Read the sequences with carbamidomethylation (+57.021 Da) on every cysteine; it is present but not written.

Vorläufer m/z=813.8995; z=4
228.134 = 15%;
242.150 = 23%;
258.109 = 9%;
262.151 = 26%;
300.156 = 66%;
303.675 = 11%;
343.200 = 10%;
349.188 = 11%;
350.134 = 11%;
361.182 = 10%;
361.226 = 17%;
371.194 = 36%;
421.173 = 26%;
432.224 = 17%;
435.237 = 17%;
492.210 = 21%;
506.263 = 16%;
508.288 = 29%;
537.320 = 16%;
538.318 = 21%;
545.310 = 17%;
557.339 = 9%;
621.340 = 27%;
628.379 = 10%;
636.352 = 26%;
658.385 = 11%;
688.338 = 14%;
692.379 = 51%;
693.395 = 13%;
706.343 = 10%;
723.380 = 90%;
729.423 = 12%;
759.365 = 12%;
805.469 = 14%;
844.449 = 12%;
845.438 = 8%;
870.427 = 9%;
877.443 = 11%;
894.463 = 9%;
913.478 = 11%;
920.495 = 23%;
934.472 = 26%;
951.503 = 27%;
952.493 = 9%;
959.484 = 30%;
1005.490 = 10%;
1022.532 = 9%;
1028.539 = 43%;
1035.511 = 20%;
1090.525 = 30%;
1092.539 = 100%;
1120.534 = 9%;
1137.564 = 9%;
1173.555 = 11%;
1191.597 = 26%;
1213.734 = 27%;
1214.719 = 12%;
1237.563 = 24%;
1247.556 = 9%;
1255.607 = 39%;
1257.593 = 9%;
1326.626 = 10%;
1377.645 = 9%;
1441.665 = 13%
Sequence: ATGFDPVAAEGGSASVDKIEAAADAGK(carb)SQFVSR (toss-up)
Observed mass: 3251.569 Da
Matched peaks: 242.150 int. VAA, 258.109 int. AEG, 262.151 y2, 343.200 int. VDK, 361.226 y3, 371.194 int. VAAE, 421.173 int. TGFD, 492.210 b5, 508.288 y4, 636.352 y5, 688.338 b7, 706.343 y6-NH3, 723.380 y6, 759.365 b8, 877.443 y7-NH3, 894.463 y7, 934.472 y8-NH3, 951.503 y8, 959.484 y29+++, 1022.532 y9, 1120.534 y10-NH3, 1137.564 y10, 1191.597 y11-NH3

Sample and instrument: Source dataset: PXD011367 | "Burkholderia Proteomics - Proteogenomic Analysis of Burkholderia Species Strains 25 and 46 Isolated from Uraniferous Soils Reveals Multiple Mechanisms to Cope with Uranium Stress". This sample is of Burkholderia sp. H5.7(2011) origin. Protein cleavage by trypsin. What were the spectra measured on? Q Exactive.